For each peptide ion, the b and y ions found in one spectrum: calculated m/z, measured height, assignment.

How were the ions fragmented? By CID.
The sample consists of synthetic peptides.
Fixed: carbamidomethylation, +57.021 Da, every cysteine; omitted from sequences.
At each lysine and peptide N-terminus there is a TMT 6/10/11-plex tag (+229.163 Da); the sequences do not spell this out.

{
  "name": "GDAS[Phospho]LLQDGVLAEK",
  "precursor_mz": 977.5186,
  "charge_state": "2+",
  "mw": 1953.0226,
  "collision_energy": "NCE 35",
  "moz": [376.276, 402.219, 473.256, 480.782, 505.318, 576.355, 689.440, 741.394, 753.338, 776.913, 788.508, 834.426, 845.529, 866.422, 960.556, 994.481, 1088.615, 1109.508, 1166.529, 1201.699, 1265.598, 1314.783, 1378.682, 1449.719, 1481.781, 1552.818, 1578.761],
  "intensity": [38, 19, 24, 2, 10, 17, 26, 2, 2, 5, 20, 6, 100, 19, 44, 9, 21, 46, 7, 17, 10, 18, 5, 6, 7, 8, 16],
  "ion": ["y1", "b2", "b3", "y7++", "y2", "y3", "y4", "y11++", "b5", "y12++", "y5", "y13++", "y6", "b6", "y7", "b7", "y8", "b8", "b9", "y9", "b10", "y10", "b11", "b12", "y11", "y12", "b13"]
}

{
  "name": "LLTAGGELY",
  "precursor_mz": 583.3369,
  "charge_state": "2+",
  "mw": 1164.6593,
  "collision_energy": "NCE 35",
  "moz": [182.081, 295.165, 343.254, 424.208, 456.338, 481.229, 538.251, 557.386, 609.288, 628.423, 685.445, 710.336, 742.466, 823.420, 871.509, 984.593],
  "intensity": [7, 20, 5, 4, 13, 4, 11, 11, 5, 9, 5, 4, 5, 4, 100, 27],
  "ion": ["y1", "y2", "b1", "y3", "b2", "y4", "y5", "b3", "y6", "b4", "b5", "y7", "b6", "y8", "b7", "b8"]
}

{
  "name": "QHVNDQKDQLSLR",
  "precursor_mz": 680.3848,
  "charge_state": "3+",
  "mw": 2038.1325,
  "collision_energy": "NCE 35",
  "moz": [248.147, 288.203, 354.703, 358.229, 375.235, 412.217, 476.246, 488.319, 495.288, 544.835, 594.356, 608.864, 616.378, 654.875, 666.378, 708.399, 712.388, 723.399, 731.405, 772.933, 776.418, 823.426, 832.960, 841.463, 876.476, 933.018, 951.485, 1088.662, 1216.721, 1445.791],
  "intensity": [4, 2, 3, 15, 10, 3, 2, 5, 17, 5, 12, 79, 73, 13, 18, 4, 100, 19, 5, 20, 16, 70, 11, 49, 12, 25, 2, 2, 5, 1],
  "ion": ["b2++", "y2", "b4++", "b1", "y3", "b5++", "b6++", "y4", "b2", "y7++", "b3", "y8++", "y5", "b7++", "y9++", "b4", "b8++", "y10++", "y6", "y11++", "b9++", "b5", "b10++", "y12++", "b11++", "b12++", "b6", "y7", "y8", "y10"]
}

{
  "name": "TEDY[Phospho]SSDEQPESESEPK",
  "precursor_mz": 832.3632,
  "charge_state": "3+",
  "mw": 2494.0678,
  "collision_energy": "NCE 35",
  "moz": [376.276, 473.328, 566.290, 602.371, 630.319, 689.403, 694.841, 752.354, 818.446, 905.478, 992.381, 1034.520, 1107.408, 1131.573, 1236.451, 1364.509, 1590.733],
  "intensity": [5, 100, 29, 10, 3, 20, 2, 3, 5, 10, 4, 1, 5, 6, 12, 68, 3],
  "ion": ["y1", "y2", "y8++", "y3", "y9++", "y4", "y10++", "y11++", "y5", "y6", "b6", "y7", "b7", "y8", "b8", "b9", "y12"]
}

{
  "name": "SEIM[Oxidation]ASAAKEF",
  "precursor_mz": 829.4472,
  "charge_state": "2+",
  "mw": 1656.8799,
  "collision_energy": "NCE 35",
  "moz": [317.202, 446.245, 559.329, 652.387, 682.386, 706.364, 723.424, 746.908, 777.401, 794.461, 864.433, 881.493, 935.471, 952.530, 1006.508, 1099.566, 1212.650, 1341.692, 1363.766],
  "intensity": [8, 48, 34, 20, 52, 17, 41, 100, 17, 21, 9, 30, 12, 25, 10, 19, 16, 5, 1],
  "ion": ["b1", "b2", "b3", "y3", "b9++", "b4", "y4", "b10++", "b5", "y5", "b6", "y6", "b7", "y7", "b8", "y8", "y9", "y10", "b9"]
}